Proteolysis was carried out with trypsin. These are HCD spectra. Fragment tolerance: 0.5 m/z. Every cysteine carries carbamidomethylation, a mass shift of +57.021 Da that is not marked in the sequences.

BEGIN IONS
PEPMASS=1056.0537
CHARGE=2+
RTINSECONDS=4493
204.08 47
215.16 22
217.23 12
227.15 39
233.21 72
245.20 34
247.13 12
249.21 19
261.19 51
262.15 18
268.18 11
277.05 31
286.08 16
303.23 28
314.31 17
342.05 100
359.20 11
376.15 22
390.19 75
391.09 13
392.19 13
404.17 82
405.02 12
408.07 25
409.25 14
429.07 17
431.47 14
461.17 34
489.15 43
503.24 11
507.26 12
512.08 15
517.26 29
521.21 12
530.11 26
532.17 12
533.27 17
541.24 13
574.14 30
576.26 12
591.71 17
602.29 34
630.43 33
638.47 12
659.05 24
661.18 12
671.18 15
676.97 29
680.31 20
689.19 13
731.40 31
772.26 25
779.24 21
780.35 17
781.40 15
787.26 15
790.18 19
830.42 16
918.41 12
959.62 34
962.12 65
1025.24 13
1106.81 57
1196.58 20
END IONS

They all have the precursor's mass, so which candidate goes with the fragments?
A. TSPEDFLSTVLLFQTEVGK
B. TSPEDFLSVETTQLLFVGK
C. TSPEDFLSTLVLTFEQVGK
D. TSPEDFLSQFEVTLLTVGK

D - TSPEDFLSQFEVTLLTVGK. Compare the matched b and y ions: 9 for A, 8 for B, 9 for C and 15 for D.

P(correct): 99%
Assigned peaks:
y2: 204.08
b3-18: 268.18
b3: 286.08
y3: 303.23
y4: 404.17
y4 13C: 405.02
b5-18: 512.08
y5: 517.26
b5: 530.11
y6: 630.43
b6: 676.97
y7: 731.40
b7-18: 772.26
b7: 790.18
y8: 830.42
y9: 959.62
y17^2: 962.12
y10: 1106.81